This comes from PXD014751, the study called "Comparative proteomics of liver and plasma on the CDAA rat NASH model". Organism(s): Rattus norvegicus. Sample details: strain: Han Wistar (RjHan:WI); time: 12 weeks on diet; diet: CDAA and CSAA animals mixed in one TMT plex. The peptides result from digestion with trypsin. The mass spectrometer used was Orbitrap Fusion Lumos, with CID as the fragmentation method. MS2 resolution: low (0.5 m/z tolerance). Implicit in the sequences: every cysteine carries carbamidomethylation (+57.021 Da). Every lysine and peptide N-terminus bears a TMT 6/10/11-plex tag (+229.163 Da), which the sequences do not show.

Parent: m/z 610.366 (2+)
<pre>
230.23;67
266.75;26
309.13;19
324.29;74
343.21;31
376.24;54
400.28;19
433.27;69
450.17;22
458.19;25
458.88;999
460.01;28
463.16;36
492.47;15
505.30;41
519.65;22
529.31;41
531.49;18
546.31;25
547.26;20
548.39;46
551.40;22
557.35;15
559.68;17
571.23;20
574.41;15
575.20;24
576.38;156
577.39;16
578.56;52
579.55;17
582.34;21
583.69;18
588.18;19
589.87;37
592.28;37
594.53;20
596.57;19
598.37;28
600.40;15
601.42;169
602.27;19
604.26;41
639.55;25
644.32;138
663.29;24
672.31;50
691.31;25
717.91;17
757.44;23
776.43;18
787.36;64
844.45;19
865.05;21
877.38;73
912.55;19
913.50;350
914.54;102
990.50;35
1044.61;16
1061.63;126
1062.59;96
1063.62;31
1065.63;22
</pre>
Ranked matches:
#1 LGEDLSK (confidence 98%)
Theoretical neutral mass: 1218.7225 Da | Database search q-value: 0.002 | Observed mass: 1218.717 Da | Order not fixed by the main ion series: G2-E3
Peaks accounted for: 343.21 b1, 376.24 y1, 463.16 y2, 529.31 b3, 576.38 y3, 577.39 y3 iso1, 601.42 prec-H2O++, 644.32 b4, 691.31 y4, 757.44 b5, 844.45 b6, 877.38 y6